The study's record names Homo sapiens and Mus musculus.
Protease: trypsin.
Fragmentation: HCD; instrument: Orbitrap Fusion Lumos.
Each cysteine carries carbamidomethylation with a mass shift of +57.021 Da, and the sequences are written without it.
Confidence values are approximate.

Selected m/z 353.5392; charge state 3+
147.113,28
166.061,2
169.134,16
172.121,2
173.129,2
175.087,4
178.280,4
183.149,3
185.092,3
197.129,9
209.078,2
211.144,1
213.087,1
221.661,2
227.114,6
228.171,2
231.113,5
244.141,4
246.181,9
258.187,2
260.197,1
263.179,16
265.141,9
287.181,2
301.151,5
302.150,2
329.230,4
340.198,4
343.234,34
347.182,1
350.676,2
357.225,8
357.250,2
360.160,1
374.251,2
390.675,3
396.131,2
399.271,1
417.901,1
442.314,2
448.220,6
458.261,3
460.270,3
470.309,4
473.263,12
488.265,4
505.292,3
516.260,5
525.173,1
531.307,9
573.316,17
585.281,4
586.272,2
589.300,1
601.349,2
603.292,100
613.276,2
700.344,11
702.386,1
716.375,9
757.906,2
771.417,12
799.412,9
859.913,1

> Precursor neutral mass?
1057.596 Da, where the mass equals 3 times (m/z − 1.00728).

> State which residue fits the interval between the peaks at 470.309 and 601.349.
The peaks are 131.040 apart, matching methionine (M) with residue mass 131.040.

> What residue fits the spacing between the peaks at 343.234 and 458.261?
The gap equals 115.027 and corresponds to aspartate (D), which has a residue mass of 115.027.

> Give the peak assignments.
y1 at 147.113, y3^2 at 172.121, a2 at 173.129, y2-H2O at 228.171, y2 at 246.181, a3 at 329.230, b3-NH3 at 340.198, y3 at 343.234, b3 at 357.225, internal-LMD at 360.160, a4 at 442.314, y4 at 458.261, b4 at 470.309, y8^2 at 473.263, internal-SRLM at 488.265, internal-RLMD at 516.260, y5 at 589.300, b5 at 601.349, y6 at 702.386, b6 at 716.375

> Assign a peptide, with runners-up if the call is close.
LSRLMDPVK
Probability correct: 0.99
Not ruled out: none found

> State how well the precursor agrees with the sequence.
Theoretical m/z 353.5391; mass error +0.3 ppm.

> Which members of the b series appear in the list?
b3, b4, b5 and b6.

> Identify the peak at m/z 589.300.
At m/z 589.300: y5, corresponding to the last 5 residues (MDPVK), charge 1+.